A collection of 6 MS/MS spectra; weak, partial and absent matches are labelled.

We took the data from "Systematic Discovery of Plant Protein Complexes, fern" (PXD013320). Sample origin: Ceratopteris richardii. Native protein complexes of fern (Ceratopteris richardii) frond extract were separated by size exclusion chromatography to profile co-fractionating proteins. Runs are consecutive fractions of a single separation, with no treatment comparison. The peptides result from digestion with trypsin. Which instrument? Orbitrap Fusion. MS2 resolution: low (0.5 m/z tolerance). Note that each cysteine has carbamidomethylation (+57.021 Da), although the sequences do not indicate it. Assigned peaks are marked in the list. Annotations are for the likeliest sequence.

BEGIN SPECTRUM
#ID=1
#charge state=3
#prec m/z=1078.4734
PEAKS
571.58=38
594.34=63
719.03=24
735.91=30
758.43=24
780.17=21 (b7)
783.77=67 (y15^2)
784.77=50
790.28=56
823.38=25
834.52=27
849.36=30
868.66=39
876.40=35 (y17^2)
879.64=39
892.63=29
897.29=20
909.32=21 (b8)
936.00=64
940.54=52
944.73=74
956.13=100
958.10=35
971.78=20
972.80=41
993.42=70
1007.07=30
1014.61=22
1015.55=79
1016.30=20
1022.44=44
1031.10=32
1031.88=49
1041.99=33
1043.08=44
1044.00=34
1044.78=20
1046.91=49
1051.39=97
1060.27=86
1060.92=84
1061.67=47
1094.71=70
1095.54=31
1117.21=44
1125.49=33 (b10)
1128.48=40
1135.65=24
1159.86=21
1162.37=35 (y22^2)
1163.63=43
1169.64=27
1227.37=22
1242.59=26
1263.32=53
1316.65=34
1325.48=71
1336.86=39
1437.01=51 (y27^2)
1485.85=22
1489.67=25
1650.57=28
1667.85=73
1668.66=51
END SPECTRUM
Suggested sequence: ETETTFAETDQNLGEPSGDM(+15.99)IASEEEGSIK as its M+2 isotope
Reliability: speculative, 35%
Other possibilities: ETETTFAETDQN(+0.98)LGEPSGDM(+15.99)IASEEEGSIK as its M+1 isotope, speculative, 10%; another sequence or form, tentative, 55%

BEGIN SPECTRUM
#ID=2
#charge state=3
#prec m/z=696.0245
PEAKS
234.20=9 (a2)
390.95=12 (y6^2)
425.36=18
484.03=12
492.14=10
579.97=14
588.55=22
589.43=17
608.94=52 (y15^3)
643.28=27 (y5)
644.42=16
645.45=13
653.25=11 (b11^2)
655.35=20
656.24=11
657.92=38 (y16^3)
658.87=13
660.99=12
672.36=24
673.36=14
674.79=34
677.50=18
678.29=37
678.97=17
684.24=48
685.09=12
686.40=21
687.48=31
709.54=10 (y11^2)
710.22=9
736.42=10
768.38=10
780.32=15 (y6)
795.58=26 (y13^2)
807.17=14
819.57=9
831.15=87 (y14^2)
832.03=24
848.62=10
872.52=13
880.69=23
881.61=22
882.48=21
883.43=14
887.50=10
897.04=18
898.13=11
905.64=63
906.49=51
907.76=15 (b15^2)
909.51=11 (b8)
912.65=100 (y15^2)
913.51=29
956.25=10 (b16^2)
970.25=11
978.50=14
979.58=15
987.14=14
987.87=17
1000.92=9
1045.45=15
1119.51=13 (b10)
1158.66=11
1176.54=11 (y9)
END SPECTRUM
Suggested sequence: NFYAGDKLPLWHEEIPR as its M+1 isotope
Reliability: firm, 99%

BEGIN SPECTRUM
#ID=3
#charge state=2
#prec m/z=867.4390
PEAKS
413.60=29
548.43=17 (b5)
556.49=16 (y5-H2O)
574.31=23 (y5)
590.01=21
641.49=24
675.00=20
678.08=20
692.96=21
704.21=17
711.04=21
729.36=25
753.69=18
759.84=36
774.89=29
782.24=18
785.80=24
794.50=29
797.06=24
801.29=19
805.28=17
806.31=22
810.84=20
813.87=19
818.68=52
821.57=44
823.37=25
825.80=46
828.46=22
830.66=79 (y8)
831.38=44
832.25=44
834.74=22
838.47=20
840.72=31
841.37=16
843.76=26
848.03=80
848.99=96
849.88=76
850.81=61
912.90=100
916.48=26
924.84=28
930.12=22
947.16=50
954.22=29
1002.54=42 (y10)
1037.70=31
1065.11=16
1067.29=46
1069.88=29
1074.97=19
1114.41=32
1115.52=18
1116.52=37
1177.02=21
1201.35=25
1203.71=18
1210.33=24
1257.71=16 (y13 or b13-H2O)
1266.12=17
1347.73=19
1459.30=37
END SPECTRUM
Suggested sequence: YLAEAALGDANADAIKQ
Reliability: good, 90%

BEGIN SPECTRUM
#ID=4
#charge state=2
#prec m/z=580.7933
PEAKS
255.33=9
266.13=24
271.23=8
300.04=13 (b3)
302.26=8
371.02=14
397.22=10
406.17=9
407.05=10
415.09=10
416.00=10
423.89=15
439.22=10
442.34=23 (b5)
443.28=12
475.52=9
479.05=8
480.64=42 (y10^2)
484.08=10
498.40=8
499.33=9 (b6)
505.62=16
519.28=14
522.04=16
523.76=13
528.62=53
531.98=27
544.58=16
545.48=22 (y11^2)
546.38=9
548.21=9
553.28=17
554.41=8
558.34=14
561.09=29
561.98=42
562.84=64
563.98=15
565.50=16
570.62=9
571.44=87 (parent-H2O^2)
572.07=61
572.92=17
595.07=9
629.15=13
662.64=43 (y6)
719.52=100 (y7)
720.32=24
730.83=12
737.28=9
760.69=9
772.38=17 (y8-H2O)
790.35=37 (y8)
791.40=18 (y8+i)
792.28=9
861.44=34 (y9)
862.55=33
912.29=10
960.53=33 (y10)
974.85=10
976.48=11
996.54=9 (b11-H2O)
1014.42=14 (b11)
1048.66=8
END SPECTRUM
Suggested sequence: AEVAAGTEN(+0.98)GLK
Reliability: good, 95%

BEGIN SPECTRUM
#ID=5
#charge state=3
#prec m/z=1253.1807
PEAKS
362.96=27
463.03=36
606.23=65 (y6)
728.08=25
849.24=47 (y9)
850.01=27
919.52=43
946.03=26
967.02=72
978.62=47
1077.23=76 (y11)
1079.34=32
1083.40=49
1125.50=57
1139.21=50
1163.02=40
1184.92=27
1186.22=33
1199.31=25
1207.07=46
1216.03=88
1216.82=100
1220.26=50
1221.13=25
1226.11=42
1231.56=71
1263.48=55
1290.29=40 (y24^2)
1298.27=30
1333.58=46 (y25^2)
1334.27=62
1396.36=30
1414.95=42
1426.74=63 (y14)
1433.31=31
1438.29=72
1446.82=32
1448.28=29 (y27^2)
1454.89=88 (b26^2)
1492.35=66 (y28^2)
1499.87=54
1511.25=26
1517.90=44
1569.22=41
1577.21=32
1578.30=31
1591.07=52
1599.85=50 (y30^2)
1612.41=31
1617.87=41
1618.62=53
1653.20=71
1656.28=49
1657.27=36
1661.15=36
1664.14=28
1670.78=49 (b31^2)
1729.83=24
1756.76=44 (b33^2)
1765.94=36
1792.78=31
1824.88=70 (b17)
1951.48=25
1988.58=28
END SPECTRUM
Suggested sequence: LSQTESESTESSDKGEEYNDDSDM(+15.99)LDSGVTSN(+0.98)GAR
Reliability: fair, 80%
Other possibilities: another sequence or form, speculative, 20%

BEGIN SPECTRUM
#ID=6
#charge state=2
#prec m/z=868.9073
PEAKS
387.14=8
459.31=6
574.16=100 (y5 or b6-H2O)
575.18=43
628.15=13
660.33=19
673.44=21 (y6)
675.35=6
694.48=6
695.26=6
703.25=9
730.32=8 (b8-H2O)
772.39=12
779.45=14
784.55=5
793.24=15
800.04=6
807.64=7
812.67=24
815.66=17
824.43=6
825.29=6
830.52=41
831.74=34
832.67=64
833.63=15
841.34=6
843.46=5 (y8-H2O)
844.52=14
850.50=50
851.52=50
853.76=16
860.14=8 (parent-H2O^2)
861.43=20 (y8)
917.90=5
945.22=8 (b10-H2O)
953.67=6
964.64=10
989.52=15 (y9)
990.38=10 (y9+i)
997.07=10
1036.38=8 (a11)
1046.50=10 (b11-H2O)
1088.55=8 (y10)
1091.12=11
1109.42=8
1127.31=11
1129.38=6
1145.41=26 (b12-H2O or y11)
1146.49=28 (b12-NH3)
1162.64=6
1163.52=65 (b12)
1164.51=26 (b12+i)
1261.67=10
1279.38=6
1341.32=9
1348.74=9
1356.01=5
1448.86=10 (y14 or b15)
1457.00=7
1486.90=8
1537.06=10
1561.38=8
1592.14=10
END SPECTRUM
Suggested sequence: NSSTSN(+0.98)GVQSTVPSTNR
Reliability: fair, 65%
Other possibilities: N(+0.98)SSTSNGVQSTVPSTNR, speculative, 15%; another sequence or form, speculative, 20%